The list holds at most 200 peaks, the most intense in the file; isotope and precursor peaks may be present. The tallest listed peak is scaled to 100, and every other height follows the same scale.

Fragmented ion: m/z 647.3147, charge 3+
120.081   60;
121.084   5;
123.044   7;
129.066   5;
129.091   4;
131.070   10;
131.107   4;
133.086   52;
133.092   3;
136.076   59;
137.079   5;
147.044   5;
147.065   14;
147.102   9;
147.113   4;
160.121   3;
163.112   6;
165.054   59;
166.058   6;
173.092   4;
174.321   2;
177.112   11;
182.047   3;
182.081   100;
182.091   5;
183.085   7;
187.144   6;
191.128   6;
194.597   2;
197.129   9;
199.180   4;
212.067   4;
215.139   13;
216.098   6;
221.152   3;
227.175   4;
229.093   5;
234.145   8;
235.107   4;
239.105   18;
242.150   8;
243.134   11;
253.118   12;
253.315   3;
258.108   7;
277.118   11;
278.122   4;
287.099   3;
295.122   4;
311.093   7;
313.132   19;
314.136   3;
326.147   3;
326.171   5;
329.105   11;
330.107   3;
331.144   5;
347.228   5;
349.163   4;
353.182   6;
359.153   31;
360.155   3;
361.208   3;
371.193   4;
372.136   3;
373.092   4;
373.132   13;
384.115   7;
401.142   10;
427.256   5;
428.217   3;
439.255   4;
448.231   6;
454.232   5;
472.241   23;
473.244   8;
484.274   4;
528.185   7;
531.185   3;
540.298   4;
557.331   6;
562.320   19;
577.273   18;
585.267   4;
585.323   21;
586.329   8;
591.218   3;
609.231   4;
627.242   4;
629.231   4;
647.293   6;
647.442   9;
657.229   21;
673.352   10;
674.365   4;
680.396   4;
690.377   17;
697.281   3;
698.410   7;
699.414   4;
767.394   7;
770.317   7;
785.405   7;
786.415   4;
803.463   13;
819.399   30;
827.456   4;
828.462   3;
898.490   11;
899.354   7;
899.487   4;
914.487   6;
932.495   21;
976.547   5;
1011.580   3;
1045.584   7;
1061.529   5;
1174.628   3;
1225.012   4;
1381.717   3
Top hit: ITEQLIEAINNGDFEAY (0.99)
Molecular formula: C86H130N20O31
Error: +0.6 ppm
Intensity explained: 37%
Bonds covered: 9 of 16
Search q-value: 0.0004
Organism: Homo sapiens
Observed mass: 1938.922 Da
Residues the ladder does not order: I1-T2, E3-Q4, N10-E15
Interpreted peaks: immonium F = 120.081; immonium F 13C = 121.084; immonium Y = 136.076; immonium Y 13C = 137.079; y1+ = 182.081; y1+ 13C = 183.085; a2+ = 187.144; b2-H2O+ = 197.129; b2+ = 215.139; y2-H2O+ = 235.107; y2+ = 253.118; int. NGD = 287.099; b3-H2O+ = 326.171; int. EQL-H2O = 353.182; int. EQL = 371.193; int. NNGD = 401.142; int. LIEA = 427.256; int. EAIN = 428.217; b4-H2O+ = 454.232; b4+ = 472.241; b4+ 13C = 473.244; int. EQLI = 484.274; a5+ = 557.331; b5+ = 585.323; b5+ 13C = 586.329; b6-H2O+ = 680.396; b6+ = 698.410; b6+ 13C = 699.414; b7+ = 827.456; b7+ 13C = 828.462; b8+ = 898.490; b8+ 13C = 899.487; b9+ = 1011.580

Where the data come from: The sample was taken from Homo sapiens. Conditions of this sample: strain: SMS-CTR; material: rhabdomyosarcoma cell line; genotype: HRAS Q61K mutant; extract: multiplexed kinase inhibitor bead enrichment. Enzymatic digestion was performed using trypsin. Which instrument and fragmentation? Q Exactive HF and HCD.